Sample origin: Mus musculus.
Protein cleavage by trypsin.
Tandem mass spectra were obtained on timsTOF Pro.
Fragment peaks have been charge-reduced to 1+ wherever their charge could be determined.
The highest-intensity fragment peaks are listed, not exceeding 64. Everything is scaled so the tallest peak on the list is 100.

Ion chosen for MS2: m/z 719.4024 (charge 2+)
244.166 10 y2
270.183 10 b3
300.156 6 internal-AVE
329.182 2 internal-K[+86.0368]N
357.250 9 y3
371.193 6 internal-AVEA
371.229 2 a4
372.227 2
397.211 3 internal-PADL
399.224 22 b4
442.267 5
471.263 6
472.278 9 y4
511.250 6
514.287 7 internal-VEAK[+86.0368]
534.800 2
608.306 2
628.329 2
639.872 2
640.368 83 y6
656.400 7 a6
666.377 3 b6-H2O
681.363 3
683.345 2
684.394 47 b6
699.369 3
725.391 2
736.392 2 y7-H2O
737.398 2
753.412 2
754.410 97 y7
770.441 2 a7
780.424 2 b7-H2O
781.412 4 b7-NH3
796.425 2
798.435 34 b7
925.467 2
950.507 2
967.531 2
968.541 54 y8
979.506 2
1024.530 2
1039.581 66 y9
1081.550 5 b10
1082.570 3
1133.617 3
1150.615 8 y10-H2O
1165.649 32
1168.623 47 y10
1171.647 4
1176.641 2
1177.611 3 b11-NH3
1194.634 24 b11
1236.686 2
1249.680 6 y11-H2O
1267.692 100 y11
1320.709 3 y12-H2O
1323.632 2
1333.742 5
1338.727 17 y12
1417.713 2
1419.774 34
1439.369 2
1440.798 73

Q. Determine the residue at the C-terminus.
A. Lysine, symbol K.

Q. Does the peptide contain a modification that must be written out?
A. Yes, it carries hydroxyisobutyrylation on K6.

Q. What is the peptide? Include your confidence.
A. VAVEAK[+86.0368]NPADLPK
Confidence in the match: probable

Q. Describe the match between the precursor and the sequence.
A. Against the calculated m/z of 719.4010, the error is +1.9 ppm.

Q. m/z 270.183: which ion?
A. Peak m/z 270.183 -> b3: the first 3 residues (VAV), charge 1+.